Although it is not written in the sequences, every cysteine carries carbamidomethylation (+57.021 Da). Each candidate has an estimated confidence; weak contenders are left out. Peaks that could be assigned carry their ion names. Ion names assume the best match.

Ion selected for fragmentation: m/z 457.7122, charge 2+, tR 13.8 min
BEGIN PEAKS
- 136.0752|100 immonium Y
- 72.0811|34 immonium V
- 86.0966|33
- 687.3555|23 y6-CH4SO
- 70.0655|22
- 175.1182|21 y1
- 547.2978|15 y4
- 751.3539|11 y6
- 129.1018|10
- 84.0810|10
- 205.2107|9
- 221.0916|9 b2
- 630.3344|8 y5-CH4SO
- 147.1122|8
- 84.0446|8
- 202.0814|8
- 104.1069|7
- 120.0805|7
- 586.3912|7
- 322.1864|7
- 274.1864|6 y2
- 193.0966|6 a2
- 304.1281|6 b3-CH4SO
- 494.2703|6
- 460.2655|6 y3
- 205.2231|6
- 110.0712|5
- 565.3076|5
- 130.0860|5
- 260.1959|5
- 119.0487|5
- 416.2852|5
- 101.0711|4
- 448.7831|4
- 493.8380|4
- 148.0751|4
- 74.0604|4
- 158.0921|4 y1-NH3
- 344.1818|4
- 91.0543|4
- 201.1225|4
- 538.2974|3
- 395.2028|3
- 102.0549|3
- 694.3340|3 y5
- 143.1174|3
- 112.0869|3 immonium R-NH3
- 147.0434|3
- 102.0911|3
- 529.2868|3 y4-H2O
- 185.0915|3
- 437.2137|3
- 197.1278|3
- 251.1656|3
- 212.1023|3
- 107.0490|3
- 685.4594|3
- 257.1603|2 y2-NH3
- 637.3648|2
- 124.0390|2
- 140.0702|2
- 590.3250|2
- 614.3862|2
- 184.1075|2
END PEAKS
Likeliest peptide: YGM(ox)SWVR
Conf.: confident
Chemical formula: C41H59N11O11S
Monoisotopic mass: 913.4116 Da
Mass error: -1.9 ppm
Bonds covered: 6 of 6
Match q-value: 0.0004
Precursor neutral mass: 913.410 Da

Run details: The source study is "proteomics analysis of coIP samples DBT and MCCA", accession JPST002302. Source species: Mus musculus. Sample conditions: genotype: wild type; treatment: IgG control pull-down. Digest: trypsin. The spectra come from Q Exactive, and fragmentation was by HCD.